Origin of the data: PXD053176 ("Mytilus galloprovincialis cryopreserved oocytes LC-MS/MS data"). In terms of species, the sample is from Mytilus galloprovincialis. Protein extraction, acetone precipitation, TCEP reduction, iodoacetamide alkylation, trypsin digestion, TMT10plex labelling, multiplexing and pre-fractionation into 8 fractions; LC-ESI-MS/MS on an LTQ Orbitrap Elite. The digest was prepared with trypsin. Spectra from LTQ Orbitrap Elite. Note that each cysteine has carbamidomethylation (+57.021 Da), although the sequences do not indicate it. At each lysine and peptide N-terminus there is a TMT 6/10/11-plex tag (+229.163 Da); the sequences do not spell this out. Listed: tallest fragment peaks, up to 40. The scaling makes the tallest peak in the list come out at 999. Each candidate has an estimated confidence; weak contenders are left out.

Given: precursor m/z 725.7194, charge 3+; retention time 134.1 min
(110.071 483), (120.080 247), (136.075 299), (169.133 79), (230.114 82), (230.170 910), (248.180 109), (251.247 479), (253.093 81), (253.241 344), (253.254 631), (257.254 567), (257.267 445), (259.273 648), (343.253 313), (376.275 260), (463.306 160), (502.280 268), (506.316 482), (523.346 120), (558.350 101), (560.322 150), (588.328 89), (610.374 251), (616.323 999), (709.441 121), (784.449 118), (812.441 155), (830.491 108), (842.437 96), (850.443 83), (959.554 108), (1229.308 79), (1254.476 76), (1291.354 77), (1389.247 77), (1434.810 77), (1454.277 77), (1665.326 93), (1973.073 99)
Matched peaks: 616.323 [b4] | 230.170 [cleaved tag] | 136.075 [immonium Y] | 502.280 [b3] | 376.275 [y1] | 610.374 [y3] | 120.080 [immonium F] | 463.306 [y2] | 812.441 [b6] | 709.441 [y4] | 784.449 [a6] | 588.328 [a4]
Candidate peptides:
  SGQNPVYQESFVFSK (very strong, 99%)
Monoisotopic mass: 2174.1414 Da; Precursor error: -2.3 ppm; Explained intensity: 39%; Backbone bonds with an ion: 7 of 14; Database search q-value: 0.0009; Protein's organism: Mytilus galloprovincialis; Observed mass: 2174.136 Da; Order taken from the database: S1-Q3, P5-V6, Y7-F11